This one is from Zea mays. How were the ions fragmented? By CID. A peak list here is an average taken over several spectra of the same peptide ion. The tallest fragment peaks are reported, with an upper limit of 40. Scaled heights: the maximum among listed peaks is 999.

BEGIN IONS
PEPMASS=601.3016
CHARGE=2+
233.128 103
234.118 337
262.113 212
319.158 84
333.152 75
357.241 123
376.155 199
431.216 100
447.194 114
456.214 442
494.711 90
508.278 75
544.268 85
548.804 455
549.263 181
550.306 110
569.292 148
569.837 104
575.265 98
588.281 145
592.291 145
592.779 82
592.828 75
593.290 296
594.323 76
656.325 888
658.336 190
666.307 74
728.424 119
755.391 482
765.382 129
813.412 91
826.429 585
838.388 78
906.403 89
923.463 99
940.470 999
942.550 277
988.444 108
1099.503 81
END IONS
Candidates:
1. NFNAVSIHGDK: 99%
Mods: none
Matched intensity: 60%
Residues whose order the peaks leave open: D10-K11
Peaks accounted for: a2 234.118, b2 262.113, y3 319.158, internal FNA 333.152, b3 376.155, b4 447.194, y4 456.214, y10++ 544.268, y5 569.292, prec-H2O++ 592.291, prec-NH3++ 592.779, y6 656.325, y7 755.391, y8 826.429, y9-NH3 923.463, b9 940.470